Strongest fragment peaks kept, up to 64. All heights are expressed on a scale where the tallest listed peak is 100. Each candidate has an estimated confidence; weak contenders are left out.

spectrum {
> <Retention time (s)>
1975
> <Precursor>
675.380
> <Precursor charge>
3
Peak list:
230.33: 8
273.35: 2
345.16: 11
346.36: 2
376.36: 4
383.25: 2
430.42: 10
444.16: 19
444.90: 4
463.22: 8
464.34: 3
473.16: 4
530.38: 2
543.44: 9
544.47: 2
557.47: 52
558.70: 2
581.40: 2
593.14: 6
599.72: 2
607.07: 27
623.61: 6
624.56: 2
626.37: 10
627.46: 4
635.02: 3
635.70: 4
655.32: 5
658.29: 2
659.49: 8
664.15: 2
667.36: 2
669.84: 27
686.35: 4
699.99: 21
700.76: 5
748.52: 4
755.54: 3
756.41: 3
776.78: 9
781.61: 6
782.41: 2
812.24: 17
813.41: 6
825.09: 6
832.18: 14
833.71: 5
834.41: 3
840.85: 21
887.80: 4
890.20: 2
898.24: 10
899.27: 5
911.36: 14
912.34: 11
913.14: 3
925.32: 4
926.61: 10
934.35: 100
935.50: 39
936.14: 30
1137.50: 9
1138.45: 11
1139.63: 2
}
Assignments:
  345.16 b1
  376.36 y1
  444.16 b4^2+
  463.22 y2
  473.16 b2
  557.47 b6^2+
  607.07 b7^2+
  626.37 y3
  627.46 y3 isotope
  699.99 b9^2+
  776.78 y10^2+
  781.61 b10^2+
  812.24 y5
  813.41 y5 isotope
  825.09 b11^2+
  840.85 y11^2+
  911.36 y6
  1137.50 y8
Sequences that fit:
#1 [+229.1629]-DQGK[+229.1629]PEVGEYSK[+229.1629] [0.99]
Formula: C81[13C]12H149N18[15N]3O28; Monoisotopic mass: 2023.1195 Da; Cleavages seen: 8 of 11; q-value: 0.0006; Precursor neutral mass: 2023.118 Da

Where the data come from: Species in the dataset: Homo sapiens and Mus musculus. Recorded for this sample: material: hippocampus; tmt channels: Ubqln2 knockout and wild type littermates mixed; method: TMT10-plex SPS-MS3, Orbitrap Fusion; fraction: 2. The peptides result from digestion with trypsin. Fragmentation = CID. The fragment scans are low resolution (about ±0.5 m/z).